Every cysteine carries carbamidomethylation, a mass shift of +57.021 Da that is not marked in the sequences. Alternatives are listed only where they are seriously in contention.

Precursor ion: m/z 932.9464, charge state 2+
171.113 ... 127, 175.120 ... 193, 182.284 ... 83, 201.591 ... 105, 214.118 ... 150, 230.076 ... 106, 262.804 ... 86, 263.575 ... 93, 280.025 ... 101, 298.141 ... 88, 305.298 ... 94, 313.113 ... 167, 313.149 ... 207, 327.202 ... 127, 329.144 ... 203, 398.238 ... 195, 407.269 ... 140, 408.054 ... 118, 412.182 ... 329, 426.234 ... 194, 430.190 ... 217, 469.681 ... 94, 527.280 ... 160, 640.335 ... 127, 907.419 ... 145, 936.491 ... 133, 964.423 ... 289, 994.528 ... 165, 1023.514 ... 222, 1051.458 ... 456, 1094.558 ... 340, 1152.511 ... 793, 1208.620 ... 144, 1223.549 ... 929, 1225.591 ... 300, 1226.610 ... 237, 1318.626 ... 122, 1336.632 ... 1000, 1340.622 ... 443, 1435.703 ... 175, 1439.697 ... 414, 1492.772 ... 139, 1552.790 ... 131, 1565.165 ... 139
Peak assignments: y1+ at 175.120, y6+ at 907.419, y7+ at 964.423, y8+ at 1051.458, y9+ at 1152.511, y10+ at 1223.549, y11+ at 1336.632, y12+ at 1435.703, b2+ at 214.118, b3+ at 329.144, b4+ at 430.190, y11-H2O+ at 1318.626, b4-H2O+ at 412.182, internal ND at 230.076
Likeliest peptide: VNDTVLATSGYVFCYR
Assignment confidence: 99%
PTMs: only the fixed ones; Formula: C83H125N21O26S; Error: -2.3 ppm; Share of listed intensity explained: 50%; Source protein: Peroxisome assembly protein 12 (PEX12, O00623); Position in protein: 312-327; Organism: Homo sapiens

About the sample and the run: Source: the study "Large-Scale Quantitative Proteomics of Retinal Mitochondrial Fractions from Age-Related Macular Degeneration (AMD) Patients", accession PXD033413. Sample: Homo sapiens. Sample conditions: material: retinal pigment epithelium, organelle-enriched fraction; clinical group: no AMD (Minnesota Grading System stage 1). The peptides come from proteins digested with trypsin. Instrument used: Orbitrap Fusion Lumos.